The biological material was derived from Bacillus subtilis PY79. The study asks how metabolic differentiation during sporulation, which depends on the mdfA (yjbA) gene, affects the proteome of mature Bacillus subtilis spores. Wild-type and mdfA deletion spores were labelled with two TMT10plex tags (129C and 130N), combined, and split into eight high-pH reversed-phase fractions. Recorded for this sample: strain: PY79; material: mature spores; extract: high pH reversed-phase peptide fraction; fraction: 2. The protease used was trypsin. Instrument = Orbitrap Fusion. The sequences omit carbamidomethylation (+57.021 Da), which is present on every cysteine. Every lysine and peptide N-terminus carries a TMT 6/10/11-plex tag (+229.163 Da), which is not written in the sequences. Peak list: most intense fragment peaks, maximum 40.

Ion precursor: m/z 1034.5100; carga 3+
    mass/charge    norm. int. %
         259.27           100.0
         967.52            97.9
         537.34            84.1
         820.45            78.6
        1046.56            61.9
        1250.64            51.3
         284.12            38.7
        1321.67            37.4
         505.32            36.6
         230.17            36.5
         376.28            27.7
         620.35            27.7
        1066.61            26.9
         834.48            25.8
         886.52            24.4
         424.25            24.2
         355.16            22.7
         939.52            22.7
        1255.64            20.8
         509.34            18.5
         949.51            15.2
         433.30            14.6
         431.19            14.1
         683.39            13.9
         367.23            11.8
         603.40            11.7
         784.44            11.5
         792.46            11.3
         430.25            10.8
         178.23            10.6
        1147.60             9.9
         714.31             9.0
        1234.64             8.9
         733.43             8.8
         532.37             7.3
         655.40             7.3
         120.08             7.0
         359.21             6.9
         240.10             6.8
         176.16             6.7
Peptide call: HGLPGEFPADAMEQASSTPDTIDEK
Posterior probability: 99%
PTMs: only the fixed ones; Molecular formula: C128[13C]8H211N31[15N]2O47S; Precursor mass error: +0.5 ppm; Matched intensity: 73%; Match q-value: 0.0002; Protein's organism: Bacillus subtilis; Observed mass: 3100.508 Da
Interpreted peaks:
ion	m/z
y(1)	376.28
y(2)	505.32
y(3)	620.35
y(4)	733.43
y(5)	834.48
y(6)	949.51
y(7)	1046.56
y(8)	1147.60
y(9)	1234.64
b(1)	367.23
b(2)	424.25
b(3)	537.34
b(6)	820.45
b(7)	967.52
b(10)	1250.64
b(11)	1321.67
a(3)	509.34
a(6)	792.46
a(7)	939.52
int PGE	284.12
int PADA	355.16
int PGEF	431.19
imm F	120.08
whole tag	230.17